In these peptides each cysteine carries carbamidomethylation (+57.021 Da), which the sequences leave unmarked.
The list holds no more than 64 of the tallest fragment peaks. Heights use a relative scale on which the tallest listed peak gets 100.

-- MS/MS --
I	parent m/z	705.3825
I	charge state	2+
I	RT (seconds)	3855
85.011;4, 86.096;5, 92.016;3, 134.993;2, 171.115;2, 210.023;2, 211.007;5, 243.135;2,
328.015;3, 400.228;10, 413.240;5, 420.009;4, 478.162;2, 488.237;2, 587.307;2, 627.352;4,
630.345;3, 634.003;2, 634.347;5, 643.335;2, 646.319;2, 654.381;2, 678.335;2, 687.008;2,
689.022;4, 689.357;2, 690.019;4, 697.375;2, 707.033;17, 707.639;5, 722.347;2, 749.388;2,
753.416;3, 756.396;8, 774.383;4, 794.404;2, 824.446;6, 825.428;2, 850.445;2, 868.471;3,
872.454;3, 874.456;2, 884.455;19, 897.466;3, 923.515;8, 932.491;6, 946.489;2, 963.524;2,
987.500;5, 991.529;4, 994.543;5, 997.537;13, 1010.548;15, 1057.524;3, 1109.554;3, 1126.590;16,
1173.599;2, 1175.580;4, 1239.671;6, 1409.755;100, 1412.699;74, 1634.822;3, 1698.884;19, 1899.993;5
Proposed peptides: {"AVIEIQENLPQR": 0.90}
Elemental formula: C61H104N18O20 | Source protein: Phosphate acyltransferase (plsX, A0AAE2Q4R5) | Location: 315-326
Labelled peaks: 86.096 imm L/I | 171.115 b2 | 400.228 y3 | 413.240 b4 | 627.352 y5 | 654.381 b6 | 756.396 y6 | 884.455 y7 | 897.466 b8 | 997.537 y8 | 1010.548 b9 | 1109.554 y9-NH3 | 1126.590 y9 | 1239.671 y10

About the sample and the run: Sample: Pseudomonas fluorescens. The protein sample was treated with trypsin for digestion. The peptides were measured on TripleTOF 6600.